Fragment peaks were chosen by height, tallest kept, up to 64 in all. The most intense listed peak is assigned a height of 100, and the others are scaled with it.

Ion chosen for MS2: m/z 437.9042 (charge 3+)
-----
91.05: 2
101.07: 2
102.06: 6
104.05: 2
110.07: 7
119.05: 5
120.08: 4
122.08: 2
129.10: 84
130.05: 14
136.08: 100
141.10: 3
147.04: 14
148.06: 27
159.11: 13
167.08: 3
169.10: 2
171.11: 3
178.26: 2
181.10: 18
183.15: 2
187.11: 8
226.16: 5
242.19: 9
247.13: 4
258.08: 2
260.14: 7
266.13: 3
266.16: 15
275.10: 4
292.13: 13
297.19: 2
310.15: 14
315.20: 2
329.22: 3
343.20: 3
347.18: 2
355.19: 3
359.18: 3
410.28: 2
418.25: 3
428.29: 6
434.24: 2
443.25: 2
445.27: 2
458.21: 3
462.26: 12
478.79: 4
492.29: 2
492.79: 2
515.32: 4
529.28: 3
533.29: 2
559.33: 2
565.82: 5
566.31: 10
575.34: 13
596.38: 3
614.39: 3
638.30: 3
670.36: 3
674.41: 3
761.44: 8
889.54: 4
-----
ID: YQMKSVLKSVE
Probability correct: 0.99
Modified residues: none | Mass error: +0.3 ppm | Explained intensity: 55% | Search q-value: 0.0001 | Protein match: Protein SON (SON, P18583) | Position in protein: 270-280 | Protein's organism: Homo sapiens | Neutral mass: 1310.691 Da | Order not fixed by the main ion series: Y1-Q2, K8-S9
Peak labels: immonium Q (101.07) | immonium E (102.06) | immonium M (104.05) | y1-18 (130.05) | immonium Y (136.08) | y1 (148.06) | internal-SV-28 (159.11) | internal-SV-18 (169.10) | internal-SV (187.11) | internal-LK (242.19) | y2 (247.13) | internal-MK (260.14) | b2-17 (275.10) | b2 (292.13) | internal-KSV-18 (297.19) | internal-KSV (315.20) | internal-LKS (329.22) | internal-MKS (347.18) | internal-KSVL (428.29) | y8^2+ (445.27) | y4 (462.26) | b9^2+ (533.29) | y10-18^2+ (565.82) | y10-17^2+ (566.31) | y5 (575.34) | b5 (638.30) | y6 (674.41) | y7 (761.44) | y8 (889.54)

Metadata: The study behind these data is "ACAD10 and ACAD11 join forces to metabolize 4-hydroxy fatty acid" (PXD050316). Species: Homo sapiens. Recorded for this sample: material: cell lysate affinity pull-down; extract: anti-HA pull-down. Protein cleavage by Glu-C. The instrument was Orbitrap Fusion Lumos, and the fragmentation method was HCD.